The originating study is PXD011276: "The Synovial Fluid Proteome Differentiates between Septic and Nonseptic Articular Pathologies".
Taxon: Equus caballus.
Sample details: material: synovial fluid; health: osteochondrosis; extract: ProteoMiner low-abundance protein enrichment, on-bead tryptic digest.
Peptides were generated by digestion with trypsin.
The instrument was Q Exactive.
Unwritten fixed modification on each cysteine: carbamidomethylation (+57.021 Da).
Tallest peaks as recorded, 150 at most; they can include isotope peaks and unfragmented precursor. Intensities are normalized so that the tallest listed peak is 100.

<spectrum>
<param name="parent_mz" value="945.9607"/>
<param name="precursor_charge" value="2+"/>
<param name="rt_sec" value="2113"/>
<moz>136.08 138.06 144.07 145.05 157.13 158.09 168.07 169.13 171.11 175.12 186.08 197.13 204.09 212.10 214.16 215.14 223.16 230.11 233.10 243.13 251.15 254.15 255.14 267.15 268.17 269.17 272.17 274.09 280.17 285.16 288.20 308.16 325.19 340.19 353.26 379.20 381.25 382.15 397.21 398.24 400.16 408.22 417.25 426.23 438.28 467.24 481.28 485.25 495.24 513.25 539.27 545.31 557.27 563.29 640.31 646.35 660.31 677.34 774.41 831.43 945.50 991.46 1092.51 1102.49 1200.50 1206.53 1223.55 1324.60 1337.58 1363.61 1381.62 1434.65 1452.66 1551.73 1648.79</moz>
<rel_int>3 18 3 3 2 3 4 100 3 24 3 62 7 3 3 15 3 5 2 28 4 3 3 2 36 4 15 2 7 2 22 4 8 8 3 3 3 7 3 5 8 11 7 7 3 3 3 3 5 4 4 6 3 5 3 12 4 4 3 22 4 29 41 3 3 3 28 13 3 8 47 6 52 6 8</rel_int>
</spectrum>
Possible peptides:
1) LEPVAGTMTCGQTQEIR 99%
Calculated monoisotopic mass: 1889.8975 Da
Matched intensity: 78%
From protein: Pregnancy zone protein (LOC100061763, F6REX3)
Protein positions: 459-475
Species: Equus caballus
Measured neutral mass: 1889.907 Da
Marked peaks:
- 158.09: y1-NH3+
- 169.13: internal PV-CO
- 171.11: internal VA
- 175.12: y1+
- 197.13: internal PV
- 212.10: internal QT-H2O
- 215.14: a2+
- 230.11: internal QT
- 233.10: internal TM
- 243.13: b2+
- 268.17: internal PVA
- 269.17: internal PVA M+1
- 288.20: y2+
- 325.19: internal PVAG
- 340.19: b3+
- 397.21: internal EPVA
- 417.25: y3+
- 426.23: internal PVAGT
- 545.31: y4+
- 557.27: internal PVAGTM
- 646.35: y5+
- 774.41: y6+
- 831.43: y7+
- 991.46: y8+
- 1092.51: y9+
- 1206.53: y10-NH3+
- 1223.55: y10+
- 1324.60: y11+
- 1363.61: y12-H2O+
- 1381.62: y12+
- 1434.65: y13-H2O+
- 1452.66: y13+
- 1551.73: y14+
- 1648.79: y15+